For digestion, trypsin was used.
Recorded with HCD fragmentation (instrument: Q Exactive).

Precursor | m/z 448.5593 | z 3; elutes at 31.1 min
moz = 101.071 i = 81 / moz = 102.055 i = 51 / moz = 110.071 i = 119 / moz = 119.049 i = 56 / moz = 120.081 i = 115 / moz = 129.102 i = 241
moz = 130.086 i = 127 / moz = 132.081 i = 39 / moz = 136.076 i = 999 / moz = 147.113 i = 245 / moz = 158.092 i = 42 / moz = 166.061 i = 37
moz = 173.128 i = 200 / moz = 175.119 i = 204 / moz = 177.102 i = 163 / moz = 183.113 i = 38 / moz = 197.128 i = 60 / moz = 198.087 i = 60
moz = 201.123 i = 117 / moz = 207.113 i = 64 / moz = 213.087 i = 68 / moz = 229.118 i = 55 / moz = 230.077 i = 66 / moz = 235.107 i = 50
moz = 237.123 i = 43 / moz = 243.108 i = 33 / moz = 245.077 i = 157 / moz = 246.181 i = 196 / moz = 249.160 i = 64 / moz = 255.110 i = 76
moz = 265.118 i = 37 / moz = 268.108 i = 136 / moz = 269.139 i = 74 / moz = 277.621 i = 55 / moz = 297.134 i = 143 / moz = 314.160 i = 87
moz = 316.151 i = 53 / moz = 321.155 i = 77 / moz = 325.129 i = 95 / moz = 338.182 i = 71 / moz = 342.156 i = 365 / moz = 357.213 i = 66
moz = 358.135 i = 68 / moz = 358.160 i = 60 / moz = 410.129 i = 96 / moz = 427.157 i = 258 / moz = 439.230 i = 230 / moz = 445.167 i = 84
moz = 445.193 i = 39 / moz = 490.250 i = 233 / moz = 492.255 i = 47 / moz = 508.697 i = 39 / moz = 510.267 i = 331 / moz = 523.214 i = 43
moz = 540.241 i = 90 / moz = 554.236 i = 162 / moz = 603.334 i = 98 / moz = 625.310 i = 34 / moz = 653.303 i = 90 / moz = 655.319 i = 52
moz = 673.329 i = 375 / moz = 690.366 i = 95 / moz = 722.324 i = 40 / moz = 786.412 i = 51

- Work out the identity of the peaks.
  y1 +R 175.12, y2 +Y 338.18, y3 +T 439.23, y4 +A 510.27, y5 +Y 673.33, y6 +I 786.41, b2 +DN 230.08, b3 +Q 358.14, b4 +S 445.17, y1-NH3 158.09, y2-NH3 321.16, y4-H2O 492.26, y5-H2O 655.32, b4-H2O 427.16, b5-H2O 540.24, Imm-Q 101.07, Imm-Y 136.08

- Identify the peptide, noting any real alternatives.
  DNQSIIYATYR [99%]

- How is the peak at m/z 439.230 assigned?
  m/z 439.230 = y3; the last 3 residues (TYR), charge 1+.

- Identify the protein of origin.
  DUF1911 domain-containing protein (Cthe_2010, A3DGZ5, Acetivibrio thermocellus), residues 46 to 56 (not unique: other genes encoding it, 1).